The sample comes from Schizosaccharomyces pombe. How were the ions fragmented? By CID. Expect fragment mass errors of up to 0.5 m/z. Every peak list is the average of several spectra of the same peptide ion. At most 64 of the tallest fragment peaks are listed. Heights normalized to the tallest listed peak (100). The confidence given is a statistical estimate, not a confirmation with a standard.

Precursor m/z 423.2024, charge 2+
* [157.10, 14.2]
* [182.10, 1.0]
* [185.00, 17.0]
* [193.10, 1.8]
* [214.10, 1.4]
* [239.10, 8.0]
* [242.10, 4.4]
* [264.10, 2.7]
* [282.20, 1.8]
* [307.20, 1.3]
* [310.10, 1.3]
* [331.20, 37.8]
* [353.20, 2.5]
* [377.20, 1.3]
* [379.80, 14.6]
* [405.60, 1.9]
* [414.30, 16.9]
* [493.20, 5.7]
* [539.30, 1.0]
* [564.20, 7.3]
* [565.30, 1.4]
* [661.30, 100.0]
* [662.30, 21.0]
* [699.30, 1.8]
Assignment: SPPAWC[+57.0215]K (secure)
Formula: C38H56N10O10S; Calculated mass: 844.3902 Da
Assigned peaks:
157.10 a2
185.00 b2
264.10 b3-H2O
282.20 b3
307.20 y2
331.20 y5²⁺
353.20 b4
379.80 y6²⁺
414.30 precursor-H2O²⁺
493.20 y3
539.30 b5
564.20 y4
565.30 y4+i
661.30 y5
662.30 y5+i
699.30 b6